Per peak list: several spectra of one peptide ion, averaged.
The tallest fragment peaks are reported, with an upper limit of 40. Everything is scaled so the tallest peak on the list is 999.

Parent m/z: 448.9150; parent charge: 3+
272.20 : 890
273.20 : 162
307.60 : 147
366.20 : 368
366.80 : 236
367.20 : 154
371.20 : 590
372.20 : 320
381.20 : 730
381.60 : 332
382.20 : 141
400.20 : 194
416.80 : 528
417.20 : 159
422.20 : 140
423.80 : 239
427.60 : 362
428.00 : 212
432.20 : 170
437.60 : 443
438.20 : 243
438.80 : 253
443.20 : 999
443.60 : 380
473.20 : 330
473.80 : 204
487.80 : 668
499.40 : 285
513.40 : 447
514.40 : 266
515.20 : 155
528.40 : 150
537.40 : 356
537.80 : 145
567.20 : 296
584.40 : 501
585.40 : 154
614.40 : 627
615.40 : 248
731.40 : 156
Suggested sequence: KATVLAM[+15.9949]DQVPR
Match probability: 0.99
Chemical formula: C57H101N17O18S
Residues whose order the peaks leave open: K1-V4, P11-R12
Peak identities:
272.20 : 890 "y2"
273.20 : 162 "unassigned"
307.60 : 147 "unassigned"
366.20 : 368 "b7^2"
366.80 : 236 "unassigned"
367.20 : 154 "unassigned"
371.20 : 590 "y3"
372.20 : 320 "unassigned"
381.20 : 730 "y6^2"
381.60 : 332 "unassigned"
382.20 : 141 "unassigned"
400.20 : 194 "b4"
416.80 : 528 "y7^2"
417.20 : 159 "unassigned"
422.20 : 140 "unassigned"
423.80 : 239 "b8^2"
427.60 : 362 "unassigned"
428.00 : 212 "unassigned"
432.20 : 170 "unassigned"
437.60 : 443 "unassigned"
438.20 : 243 "unassigned"
438.80 : 253 "unassigned"
443.20 : 999 "precursor-H2O^3"
443.60 : 380 "unassigned"
473.20 : 330 "y8^2"
473.80 : 204 "unassigned"
487.80 : 668 "b9^2"
499.40 : 285 "y4"
513.40 : 447 "b5"
514.40 : 266 "unassigned"
515.20 : 155 "unassigned"
528.40 : 150 "b10-H2O^2"
537.40 : 356 "b10^2"
537.80 : 145 "unassigned"
567.20 : 296 "unassigned"
584.40 : 501 "b6"
585.40 : 154 "b6 iso1"
614.40 : 627 "y5"
615.40 : 248 "y5 iso1"
731.40 : 156 "b7"

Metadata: Material from Danio rerio was analysed. The fragmentation method was CID. Fragments were measured at unit resolution, so match them within 0.5 m/z.